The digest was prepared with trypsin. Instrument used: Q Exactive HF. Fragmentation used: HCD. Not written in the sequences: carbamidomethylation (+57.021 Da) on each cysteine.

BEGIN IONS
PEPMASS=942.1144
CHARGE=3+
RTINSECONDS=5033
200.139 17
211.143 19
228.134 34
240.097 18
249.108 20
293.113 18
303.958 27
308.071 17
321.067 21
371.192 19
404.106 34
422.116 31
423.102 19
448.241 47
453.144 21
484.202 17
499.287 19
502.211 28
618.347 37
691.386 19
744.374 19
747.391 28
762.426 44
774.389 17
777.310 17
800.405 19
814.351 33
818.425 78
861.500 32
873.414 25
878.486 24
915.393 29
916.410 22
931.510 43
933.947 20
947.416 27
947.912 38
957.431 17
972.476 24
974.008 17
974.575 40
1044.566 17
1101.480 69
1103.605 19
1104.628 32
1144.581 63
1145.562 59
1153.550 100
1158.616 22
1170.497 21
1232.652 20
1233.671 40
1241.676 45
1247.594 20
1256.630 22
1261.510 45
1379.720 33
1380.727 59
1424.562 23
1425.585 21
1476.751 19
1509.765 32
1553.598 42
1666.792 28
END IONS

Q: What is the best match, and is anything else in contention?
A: MAYRYETWCYELNLIAEGLKATE, probability 0.99

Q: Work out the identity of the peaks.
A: 249.108 = y2, 371.192 = internal IAEG, 448.241 = y4, 453.144 = internal CYE, 618.347 = y6, 747.391 = y7, 777.310 = b11(2+), 800.405 = y8-18, 814.351 = b6, 818.425 = y8, 915.393 = b7, 931.510 = y9, 947.416 = b14(2+), 947.912 = b14(2+)+i, 1101.480 = b8, 1158.616 = y11, 1261.510 = b9, 1424.562 = b10, 1553.598 = b11

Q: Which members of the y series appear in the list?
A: y2, y4, y6, y7, y8, y9 and y11.

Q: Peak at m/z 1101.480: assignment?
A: The peak at m/z 1101.480 comes from b8, that is, the first 8 residues (MAYRYETW), charge 1+.